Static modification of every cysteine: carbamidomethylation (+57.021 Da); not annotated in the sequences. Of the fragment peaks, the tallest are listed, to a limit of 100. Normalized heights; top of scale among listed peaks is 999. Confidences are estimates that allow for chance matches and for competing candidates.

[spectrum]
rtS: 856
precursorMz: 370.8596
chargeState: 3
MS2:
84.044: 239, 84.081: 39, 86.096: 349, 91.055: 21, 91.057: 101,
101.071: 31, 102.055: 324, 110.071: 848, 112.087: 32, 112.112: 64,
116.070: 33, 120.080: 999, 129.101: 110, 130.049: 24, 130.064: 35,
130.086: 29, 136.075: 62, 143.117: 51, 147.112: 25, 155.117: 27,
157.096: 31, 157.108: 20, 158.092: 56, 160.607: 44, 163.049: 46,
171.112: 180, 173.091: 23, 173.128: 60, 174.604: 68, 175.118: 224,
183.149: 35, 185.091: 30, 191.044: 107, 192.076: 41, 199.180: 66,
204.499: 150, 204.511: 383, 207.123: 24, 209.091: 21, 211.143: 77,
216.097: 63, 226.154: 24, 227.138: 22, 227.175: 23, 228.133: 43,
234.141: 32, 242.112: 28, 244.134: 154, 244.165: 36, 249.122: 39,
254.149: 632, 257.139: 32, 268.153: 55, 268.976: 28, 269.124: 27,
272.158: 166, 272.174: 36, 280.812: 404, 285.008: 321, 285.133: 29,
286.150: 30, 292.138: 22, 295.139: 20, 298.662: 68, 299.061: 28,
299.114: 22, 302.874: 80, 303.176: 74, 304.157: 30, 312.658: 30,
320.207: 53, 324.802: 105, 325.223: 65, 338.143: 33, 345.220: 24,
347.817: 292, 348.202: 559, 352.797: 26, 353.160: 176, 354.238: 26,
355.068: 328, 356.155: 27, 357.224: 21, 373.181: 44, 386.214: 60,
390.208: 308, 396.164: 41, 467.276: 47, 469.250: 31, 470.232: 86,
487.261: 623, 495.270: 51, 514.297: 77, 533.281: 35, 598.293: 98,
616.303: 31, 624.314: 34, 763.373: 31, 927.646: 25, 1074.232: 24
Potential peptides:
- DSVGKHSGAPR - 40%
Neutral mass: 1109.557 Da
Assignments:
* 175.118 = y1
* 272.174 = y2
* 244.134 = y5++
* 487.261 = b5
* 624.314 = b6
* 312.658 = b6++
* 157.108 = y1-H2O
* 158.092 = y1-NH3
* 469.250 = y5-H2O
* 470.232 = b5-NH3
* 84.081 = imm. K-NH3
* 110.071 = imm. H
* 112.087 = imm. R-NH3

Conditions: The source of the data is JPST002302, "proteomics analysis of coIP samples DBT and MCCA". Organism(s): Mus musculus. Experimental condition: genotype: wild type; treatment: anti-DBT antibody pull-down. Digestion of the proteins employed trypsin. Peptides were fragmented with HCD and the spectra were recorded on Q Exactive.